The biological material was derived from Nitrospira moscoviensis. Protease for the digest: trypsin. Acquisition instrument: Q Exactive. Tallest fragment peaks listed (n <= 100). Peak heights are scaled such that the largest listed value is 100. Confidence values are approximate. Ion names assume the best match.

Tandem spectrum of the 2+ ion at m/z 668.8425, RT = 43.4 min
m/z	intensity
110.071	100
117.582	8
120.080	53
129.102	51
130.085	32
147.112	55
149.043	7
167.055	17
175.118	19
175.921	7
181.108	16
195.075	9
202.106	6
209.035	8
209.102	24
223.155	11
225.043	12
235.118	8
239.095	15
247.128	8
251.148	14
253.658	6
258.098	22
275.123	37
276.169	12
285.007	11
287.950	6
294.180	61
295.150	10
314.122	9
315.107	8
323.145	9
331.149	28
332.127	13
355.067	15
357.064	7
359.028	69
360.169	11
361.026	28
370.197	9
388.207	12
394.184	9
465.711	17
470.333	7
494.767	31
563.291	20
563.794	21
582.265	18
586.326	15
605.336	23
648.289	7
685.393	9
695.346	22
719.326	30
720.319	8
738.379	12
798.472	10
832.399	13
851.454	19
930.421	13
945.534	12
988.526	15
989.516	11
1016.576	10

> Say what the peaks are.
147.112: y(1) +K, 294.180: y(2) +F, 738.379: y(6), 851.454: y(7) +I, 988.526: y(8) +H, 494.767: y(8) 2+, 563.291: y(9) 2+ +H, 930.421: b(8), 465.711: b(8) 2+, 129.102: y(1)-H2O, 130.085: y(1)-NH3, 276.169: y(2)-H2O, 195.075: b(2)-NH3, 331.149: b(3)-H2O, 332.127: internal MEA, 388.207: internal HHI, 110.071: immonium H, 120.080: immonium F, 563.794: y(9) 2+ isotope

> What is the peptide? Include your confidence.
NPHHIMEAIFK
P(correct): 99%